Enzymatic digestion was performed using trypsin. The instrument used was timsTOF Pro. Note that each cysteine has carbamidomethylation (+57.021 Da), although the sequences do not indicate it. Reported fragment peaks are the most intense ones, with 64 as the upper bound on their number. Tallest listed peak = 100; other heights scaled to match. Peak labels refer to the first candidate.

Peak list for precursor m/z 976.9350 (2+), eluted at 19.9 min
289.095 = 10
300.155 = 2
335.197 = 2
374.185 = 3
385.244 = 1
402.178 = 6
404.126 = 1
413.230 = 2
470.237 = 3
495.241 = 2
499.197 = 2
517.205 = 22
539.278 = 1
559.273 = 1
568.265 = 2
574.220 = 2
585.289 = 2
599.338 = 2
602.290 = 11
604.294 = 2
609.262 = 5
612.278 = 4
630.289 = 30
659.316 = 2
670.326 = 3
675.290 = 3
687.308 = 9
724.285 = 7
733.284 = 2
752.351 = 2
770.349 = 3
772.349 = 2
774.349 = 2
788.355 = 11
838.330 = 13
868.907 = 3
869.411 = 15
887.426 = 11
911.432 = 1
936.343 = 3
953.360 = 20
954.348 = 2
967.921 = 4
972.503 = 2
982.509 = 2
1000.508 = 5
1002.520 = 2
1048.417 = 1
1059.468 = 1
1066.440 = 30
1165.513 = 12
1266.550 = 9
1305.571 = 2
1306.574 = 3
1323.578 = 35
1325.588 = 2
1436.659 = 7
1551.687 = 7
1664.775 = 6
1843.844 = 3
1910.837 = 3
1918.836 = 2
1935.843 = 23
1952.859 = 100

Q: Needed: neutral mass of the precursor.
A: 1951.855 Da, the result of (m/z minus 1.00728) times 2.

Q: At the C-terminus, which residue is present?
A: K (lysine).

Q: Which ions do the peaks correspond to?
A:
mz,ion
609.262,y5
724.285,y6 +D
838.330,y7 +N
953.360,y8 +D
1066.440,y9 +I
1165.513,y10 +V
1266.550,y11 +T
1323.578,y12 +G
1436.659,y13 +I
1551.687,y14 +D
1664.775,y15 +I
289.095,b3 +GCA
402.178,b4 +I
517.205,b5 +D
630.289,b6 +I
687.308,b7 +G
788.355,b8 +T
887.426,b9 +V
1000.508,b10 +I
1305.571,y12-H2O
499.197,b5-H2O
612.278,b6-H2O
770.349,b8-H2O
869.411,b9-H2O
374.185,a4
602.290,a6
659.316,a7
967.921,precursor-H2O 2+
1952.859,precursor
300.155,int. AID
1306.574,y12-H2O isotope

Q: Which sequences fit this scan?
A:
* GCAIDIGTVIDNDNCTSK (prob. 99%)

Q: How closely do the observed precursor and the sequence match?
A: Using the theoretical m/z of 976.9380, one obtains an error of -3.1 ppm.

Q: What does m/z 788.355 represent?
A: The peak at m/z 788.355 is assigned to b8, which represents the first 8 residues (GCAIDIGT), charge 1+.

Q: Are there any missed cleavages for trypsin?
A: Count: 0.